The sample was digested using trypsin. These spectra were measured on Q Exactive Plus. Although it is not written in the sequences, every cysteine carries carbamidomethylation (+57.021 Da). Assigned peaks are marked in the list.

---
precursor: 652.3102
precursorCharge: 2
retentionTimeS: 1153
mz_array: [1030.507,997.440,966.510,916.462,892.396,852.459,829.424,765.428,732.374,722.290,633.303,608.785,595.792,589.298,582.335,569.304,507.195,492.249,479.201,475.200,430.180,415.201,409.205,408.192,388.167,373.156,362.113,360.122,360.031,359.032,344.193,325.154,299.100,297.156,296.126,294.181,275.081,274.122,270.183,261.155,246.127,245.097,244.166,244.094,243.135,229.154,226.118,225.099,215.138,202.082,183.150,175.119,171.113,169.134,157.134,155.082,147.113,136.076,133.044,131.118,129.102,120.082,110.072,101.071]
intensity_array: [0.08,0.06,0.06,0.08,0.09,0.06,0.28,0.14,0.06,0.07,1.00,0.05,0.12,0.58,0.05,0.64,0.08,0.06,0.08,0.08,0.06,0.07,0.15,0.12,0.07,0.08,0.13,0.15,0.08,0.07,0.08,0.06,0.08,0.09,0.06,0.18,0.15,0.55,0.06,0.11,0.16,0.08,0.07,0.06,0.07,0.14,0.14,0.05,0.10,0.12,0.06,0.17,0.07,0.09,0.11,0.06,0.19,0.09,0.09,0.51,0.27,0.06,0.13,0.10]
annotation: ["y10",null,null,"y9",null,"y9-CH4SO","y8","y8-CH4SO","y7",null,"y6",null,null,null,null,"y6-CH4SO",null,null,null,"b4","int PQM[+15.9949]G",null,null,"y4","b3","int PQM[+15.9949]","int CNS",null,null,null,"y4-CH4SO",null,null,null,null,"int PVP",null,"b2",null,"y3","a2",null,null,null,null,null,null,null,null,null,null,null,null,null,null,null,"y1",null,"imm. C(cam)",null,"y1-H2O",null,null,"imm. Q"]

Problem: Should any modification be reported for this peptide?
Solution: Yes: oxidation on M9.

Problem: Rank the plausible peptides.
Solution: LCNSPVPQM[+15.9949]GGK
Certainty: confident, 99%

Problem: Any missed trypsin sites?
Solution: None.